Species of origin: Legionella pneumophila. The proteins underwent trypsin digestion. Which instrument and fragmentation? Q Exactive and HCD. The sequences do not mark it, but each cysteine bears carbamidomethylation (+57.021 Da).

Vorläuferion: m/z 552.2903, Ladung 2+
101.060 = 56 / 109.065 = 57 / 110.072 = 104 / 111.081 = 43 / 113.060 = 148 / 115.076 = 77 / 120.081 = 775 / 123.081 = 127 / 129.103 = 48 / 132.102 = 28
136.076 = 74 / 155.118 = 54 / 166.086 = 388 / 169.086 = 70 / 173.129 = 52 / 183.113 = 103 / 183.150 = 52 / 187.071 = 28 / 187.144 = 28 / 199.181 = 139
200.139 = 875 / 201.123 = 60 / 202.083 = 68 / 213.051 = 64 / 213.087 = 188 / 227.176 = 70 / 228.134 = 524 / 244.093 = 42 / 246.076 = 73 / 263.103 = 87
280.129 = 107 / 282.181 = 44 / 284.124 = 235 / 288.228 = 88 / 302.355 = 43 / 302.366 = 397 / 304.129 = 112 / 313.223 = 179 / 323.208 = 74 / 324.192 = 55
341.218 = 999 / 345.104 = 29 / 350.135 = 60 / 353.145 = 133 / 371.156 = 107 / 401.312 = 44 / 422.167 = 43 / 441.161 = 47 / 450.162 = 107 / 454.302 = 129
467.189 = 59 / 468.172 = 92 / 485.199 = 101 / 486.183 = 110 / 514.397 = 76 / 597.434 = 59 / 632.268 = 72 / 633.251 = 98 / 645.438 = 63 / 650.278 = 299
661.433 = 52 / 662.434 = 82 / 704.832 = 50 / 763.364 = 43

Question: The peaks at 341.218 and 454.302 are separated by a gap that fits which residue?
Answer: Peak-to-peak difference 113.084; matches leucine or isoleucine (L/I), residue mass 113.084.

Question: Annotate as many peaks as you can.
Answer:
m/z 341.22: b3
m/z 200.14: a2
m/z 120.08: Imm-F
m/z 228.13: b2
m/z 166.09: y1
m/z 650.28: y6
m/z 284.12: PDA internal
m/z 213.09: PD internal
m/z 313.22: a3
m/z 199.18: LL-CO internal
m/z 454.30: b4
m/z 371.16: PDAS internal
m/z 280.13: y2
m/z 485.20: PDASN internal
m/z 633.25: y6-NH3
m/z 263.10: y2-NH3
m/z 323.21: b3-H2O
m/z 632.27: y6-H2O
m/z 227.18: LL internal
m/z 202.08: SN internal
m/z 350.14: y3-NH3
m/z 324.19: b3-NH3
m/z 763.36: y7
m/z 187.07: DA internal

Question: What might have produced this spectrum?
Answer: NLLIPDASNF (0.99)

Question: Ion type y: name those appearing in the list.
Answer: y1, y2, y6 and y7.